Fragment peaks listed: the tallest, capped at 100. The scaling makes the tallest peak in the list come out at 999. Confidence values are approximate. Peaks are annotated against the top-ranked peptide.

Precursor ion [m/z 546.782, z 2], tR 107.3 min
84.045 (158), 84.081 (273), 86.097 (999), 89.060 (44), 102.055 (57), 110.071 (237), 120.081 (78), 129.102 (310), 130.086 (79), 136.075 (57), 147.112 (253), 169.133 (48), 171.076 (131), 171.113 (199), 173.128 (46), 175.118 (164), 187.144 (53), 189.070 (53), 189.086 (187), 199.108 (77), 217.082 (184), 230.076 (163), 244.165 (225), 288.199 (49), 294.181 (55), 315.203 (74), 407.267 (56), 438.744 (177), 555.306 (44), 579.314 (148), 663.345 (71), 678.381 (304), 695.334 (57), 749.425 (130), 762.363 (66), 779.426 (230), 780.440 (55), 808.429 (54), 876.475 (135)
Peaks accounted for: 147.112: y1 | 294.181: y2 | 407.267: y3 | 579.314: y5 | 678.381: y6 | 779.426: y7 | 876.475: y8 | 438.744: y8++ | 217.082: b2 | 129.102: y1-H2O | 130.086: y1-NH3 | 189.086: a2 | 171.113: int. PT-CO | 199.108: int. PT | 84.081: imm. K-NH3 | 86.097: imm. L/I | 120.081: imm. F
Possible identities: {"TDPTVGDLFK": "99%"}
Modifications: none
Molecular formula: C49H77N11O17
Share of listed intensity explained: 65%
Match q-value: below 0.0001
Protein match: SIT4-associating protein SAP155 (SAP155, P43612)
Position in protein: 668-677
Species: Saccharomyces cerevisiae
Observed mass: 1091.549 Da
Order not fixed by the main ion series: T1-D2, G6-D7

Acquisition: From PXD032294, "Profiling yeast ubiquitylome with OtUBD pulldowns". Species sampled: Saccharomyces cerevisiae. Sample details: material: whole cell lysate, affinity pulldown eluate; medium: YPD; time: mid-exponential phase. The digestion used trypsin. Recorded on Q Exactive.